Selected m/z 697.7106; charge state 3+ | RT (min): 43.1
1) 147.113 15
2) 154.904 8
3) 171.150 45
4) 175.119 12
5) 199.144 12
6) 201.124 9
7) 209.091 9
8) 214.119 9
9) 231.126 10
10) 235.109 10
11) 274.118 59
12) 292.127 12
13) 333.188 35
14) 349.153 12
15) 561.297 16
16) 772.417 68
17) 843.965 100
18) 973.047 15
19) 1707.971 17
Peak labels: y16^2 (843.965) | b3-18 (274.118) | y3 (333.188) | y5 (561.297) | y1 (175.119) | b3 (292.127) | b2 (235.109)
Best match: FSGLPKERVIGSGTTLDSAR, 0.90
Calculated monoisotopic mass: 2090.1120 Da; Precursor mass error: -1.0 ppm; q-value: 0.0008; Source protein: L-lactate dehydrogenase (ldh, P13714); Taxon: Bacillus subtilis; Measured neutral mass: 2090.110 Da; Stretches of unproven order: F1-S2, P5-T15, L16-D17, S18-A19

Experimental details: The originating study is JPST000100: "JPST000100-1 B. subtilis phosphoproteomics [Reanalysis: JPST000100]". The sample comes from Bacillus subtilis. The peptides come from proteins digested with trypsin. Acquired on TripleTOF 5600.